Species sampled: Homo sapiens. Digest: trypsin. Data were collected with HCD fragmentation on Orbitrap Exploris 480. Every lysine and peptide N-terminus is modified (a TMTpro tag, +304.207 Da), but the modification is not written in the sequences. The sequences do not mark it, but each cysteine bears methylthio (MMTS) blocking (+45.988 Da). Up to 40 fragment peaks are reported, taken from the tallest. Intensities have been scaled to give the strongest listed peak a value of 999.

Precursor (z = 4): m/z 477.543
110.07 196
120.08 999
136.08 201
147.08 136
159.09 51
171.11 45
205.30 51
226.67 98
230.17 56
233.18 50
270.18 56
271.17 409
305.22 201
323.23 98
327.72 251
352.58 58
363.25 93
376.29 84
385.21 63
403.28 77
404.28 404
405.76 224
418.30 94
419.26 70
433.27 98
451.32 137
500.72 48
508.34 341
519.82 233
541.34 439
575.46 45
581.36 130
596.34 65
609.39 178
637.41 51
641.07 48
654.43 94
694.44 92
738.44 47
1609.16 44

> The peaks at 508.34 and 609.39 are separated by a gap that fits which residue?
The interval measures 101.05 and matches threonine (T), residue mass 101.05.

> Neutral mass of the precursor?
It is 1906.143 Da, since (m/z − 1.00728) × 4 gives that value.

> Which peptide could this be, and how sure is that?
- VHLVGIDIFTGK [almost certain]

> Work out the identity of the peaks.
y1: 451.32
y2: 508.34
y3: 609.39
b1: 404.28
b2: 541.34
b2^2+: 271.17
b3: 654.43
b3^2+: 327.72
b5^2+: 405.76
b7^2+: 519.82
y4-18: 738.44
a1: 376.29
GI internal: 171.11
LVG internal: 270.18
VGID internal: 385.21
immonium H: 110.07
immonium F: 120.08
cleaved tag: 305.22

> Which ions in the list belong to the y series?
y1, y2 and y3.

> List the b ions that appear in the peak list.
b1, b2, b3, b5 and b7.

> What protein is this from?
Eukaryotic translation initiation factor 5A-1 (EIF5A, P63241), residues 56 to 67 (not unique: other genes encoding it, 2).